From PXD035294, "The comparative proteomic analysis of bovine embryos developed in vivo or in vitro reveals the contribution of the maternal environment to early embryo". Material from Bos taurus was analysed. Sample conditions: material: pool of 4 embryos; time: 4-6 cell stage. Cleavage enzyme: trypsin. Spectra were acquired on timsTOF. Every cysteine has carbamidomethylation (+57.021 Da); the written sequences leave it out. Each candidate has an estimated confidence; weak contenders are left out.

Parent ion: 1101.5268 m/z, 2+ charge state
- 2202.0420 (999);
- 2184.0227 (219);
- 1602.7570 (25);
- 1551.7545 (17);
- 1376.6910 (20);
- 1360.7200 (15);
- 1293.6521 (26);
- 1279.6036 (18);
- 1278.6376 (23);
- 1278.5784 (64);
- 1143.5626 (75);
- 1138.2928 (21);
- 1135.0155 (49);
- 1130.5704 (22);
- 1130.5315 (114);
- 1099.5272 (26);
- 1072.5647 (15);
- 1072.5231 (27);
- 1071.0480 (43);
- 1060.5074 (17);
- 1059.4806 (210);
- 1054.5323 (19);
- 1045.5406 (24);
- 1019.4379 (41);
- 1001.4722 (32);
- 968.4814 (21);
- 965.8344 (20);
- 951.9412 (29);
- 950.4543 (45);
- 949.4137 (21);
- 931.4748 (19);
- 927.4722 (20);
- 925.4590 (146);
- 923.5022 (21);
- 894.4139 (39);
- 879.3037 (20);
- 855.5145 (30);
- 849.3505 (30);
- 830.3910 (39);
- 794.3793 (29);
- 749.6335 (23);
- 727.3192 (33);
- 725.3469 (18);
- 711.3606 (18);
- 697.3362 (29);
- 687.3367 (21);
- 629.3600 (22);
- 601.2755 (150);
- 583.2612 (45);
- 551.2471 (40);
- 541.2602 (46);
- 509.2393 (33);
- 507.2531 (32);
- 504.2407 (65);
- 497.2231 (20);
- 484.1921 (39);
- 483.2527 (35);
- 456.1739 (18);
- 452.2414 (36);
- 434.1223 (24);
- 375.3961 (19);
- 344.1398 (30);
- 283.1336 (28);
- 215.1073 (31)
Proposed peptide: TVVDEGPQVFAPLSEENENK
Estimated confidence: 99%
Modifications: none | Chemical formula: C95H148N24O36 | Calculated mass: 2201.0488 Da | Mass error: -4.4 ppm | Explained intensity: 57% | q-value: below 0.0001 | Organism: Bos taurus | Precursor neutral mass: 2201.039 Da | Order taken from the database: T1-V2, E5-G6, P7-Q8, P12-L13, S14-E16, N17-K20
Peak identities: 2202.0420 [precursor], 1059.4806 [y9], 601.2755 [b6], 925.4590 [b9], 1130.5315 [y10], 1143.5626 [b11], 504.2407 [y4], 583.2612 [b6-18], 894.4139 [y16^2+], 1001.4722 [y18^2+], 849.3505 [y7], 951.9412 [y17^2+], 1072.5231 [b10], 1376.6910 [y12], 1054.5323 [b10-18], 1551.7545 [b15-18]